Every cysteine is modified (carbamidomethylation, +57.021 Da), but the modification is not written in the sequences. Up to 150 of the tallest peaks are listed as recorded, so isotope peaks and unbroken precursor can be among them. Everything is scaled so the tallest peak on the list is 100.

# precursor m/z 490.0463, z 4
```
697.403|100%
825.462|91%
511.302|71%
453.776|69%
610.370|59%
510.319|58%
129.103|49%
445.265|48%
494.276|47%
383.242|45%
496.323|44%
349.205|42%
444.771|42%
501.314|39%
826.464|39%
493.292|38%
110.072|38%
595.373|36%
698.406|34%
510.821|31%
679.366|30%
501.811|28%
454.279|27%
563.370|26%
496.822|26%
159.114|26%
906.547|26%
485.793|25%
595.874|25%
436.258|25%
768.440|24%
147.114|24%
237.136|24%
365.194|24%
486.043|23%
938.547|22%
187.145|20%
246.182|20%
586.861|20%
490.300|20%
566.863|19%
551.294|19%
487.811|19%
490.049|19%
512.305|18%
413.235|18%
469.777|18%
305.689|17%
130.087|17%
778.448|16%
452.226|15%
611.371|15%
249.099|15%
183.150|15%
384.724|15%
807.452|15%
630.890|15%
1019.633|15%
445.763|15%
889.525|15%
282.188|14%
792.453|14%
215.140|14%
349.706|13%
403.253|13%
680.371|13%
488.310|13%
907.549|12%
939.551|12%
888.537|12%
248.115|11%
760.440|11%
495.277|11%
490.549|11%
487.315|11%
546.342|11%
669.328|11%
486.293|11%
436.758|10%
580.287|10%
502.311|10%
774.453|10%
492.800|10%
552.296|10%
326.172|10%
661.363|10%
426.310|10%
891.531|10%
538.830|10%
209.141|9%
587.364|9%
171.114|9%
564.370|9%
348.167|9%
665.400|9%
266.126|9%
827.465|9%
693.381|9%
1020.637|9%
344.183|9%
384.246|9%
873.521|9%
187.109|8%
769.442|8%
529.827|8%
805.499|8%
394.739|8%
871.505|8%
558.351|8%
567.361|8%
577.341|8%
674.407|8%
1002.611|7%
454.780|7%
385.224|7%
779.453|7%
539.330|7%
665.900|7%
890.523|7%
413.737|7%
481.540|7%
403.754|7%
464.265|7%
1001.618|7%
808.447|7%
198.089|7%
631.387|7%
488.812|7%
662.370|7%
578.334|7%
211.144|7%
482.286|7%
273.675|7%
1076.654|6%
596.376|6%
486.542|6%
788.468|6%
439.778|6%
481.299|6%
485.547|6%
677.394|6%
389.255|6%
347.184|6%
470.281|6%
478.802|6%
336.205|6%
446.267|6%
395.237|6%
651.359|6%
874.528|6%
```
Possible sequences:
  KVVVHLETILGASVQHVK [99%]
Mods: none; Elemental formula: C89H153N25O24; Error: +2.1 ppm; Bond coverage: 14 of 17; Protein match: Fatty-acid amide hydrolase 2 (FAAH2, Q6GMR7); Position in protein: 332-349; Species: Homo sapiens; Precursor neutral mass: 1956.156 Da; Stretches of unproven order: K1-V2, L6-E7
Peaks accounted for: 110.072 is imm. H, 129.103 is y1-18, 130.087 is y1-17, 147.114 is y1, 159.114 is SV-28 internal, 171.114 is LG internal, 187.109 is SV internal, 187.145 is TI-28 internal, 209.141 is VH-28 internal, 211.144 is b2-17, 215.140 is TI internal, 237.136 is VH internal, 246.182 is y2, 266.126 is QH internal, 273.675 is b5-17(2+), 282.188 is b5(2+), 305.689 is y5(2+), 326.172 is LET-18 internal, 336.205 is VVH internal, 344.183 is LET internal, 349.205 is y6(2+), 349.706 is y6(2+) 13C, 365.194 is VQH internal, 383.242 is y3, 384.246 is y3 13C, 384.724 is y7(2+), 385.224 is y7(2+) 13C, 394.739 is b7-17(2+), 395.237 is b7-17(2+) 13C, 403.253 is b7(2+), 403.754 is b7(2+) 13C, 413.235 is y8(2+), 413.737 is y8(2+) 13C, 426.310 is b4, 444.771 is b8-18(2+), 445.265 is b8-17(2+), 445.763 is b8-17(2+) 13C, 446.267 is b8-17(2+) 13C2, 452.226 is SVQH internal, 453.776 is b8(2+), 454.279 is b8(2+) 13C, 454.780 is b8(2+) 13C2, 464.265 is VQHV internal, 469.777 is y9(2+), 470.281 is y9(2+) 13C, 485.547 is parent-18(4+), 485.793 is parent-17(4+), 486.043 is parent-17(4+) 13C, 486.293 is parent-17(4+) 13C2, 486.542 is parent-17(4+) 13C3, 490.049 is parent(4+), 490.300 is parent(4+) 13C, 490.549 is parent(4+) 13C2, 493.292 is y4-18, 494.276 is y4-17, 495.277 is y4-17 13C, 501.314 is b9-18(2+), 501.811 is b9-18(2+) 13C, 502.311 is b9-18(2+) 13C2, 510.319 is b9(2+), 510.821 is b9(2+) 13C, 511.302 is y4, 512.305 is y4 13C, 546.342 is b5-17, 558.351 is b10-17(2+), 563.370 is b5, 564.370 is b5 13C, 566.863 is b10(2+), 567.361 is b10(2+) 13C, 577.341 is y16(3+), 586.861 is b11-17(2+), 587.364 is b11-17(2+) 13C, 595.373 is b11(2+), 595.874 is b11(2+) 13C, 596.376 is b11(2+) 13C2, 610.370 is y5, 611.371 is y5 13C, 630.890 is b12(2+), 631.387 is b12(2+) 13C, 665.400 is b13-18(2+), 665.900 is b13-18(2+) 13C, 674.407 is b13(2+), 697.403 is y6, 698.406 is y6 13C, 768.440 is y7, 769.442 is y7 13C, 788.468 is b7-17, 805.499 is b7, 807.452 is y8-18, 825.462 is y8, 826.464 is y8 13C, 827.465 is y8 13C2, 888.537 is b8-18, 889.525 is b8-17, 890.523 is b8-17 13C, 906.547 is b8, 907.549 is b8 13C, 938.547 is y9, 939.551 is y9 13C, 1001.618 is b9-18, 1002.611 is b9-17, 1019.633 is b9, 1020.637 is b9 13C

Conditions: Taxon: Homo sapiens. Protein cleavage by trypsin. Fragmentation mode: HCD.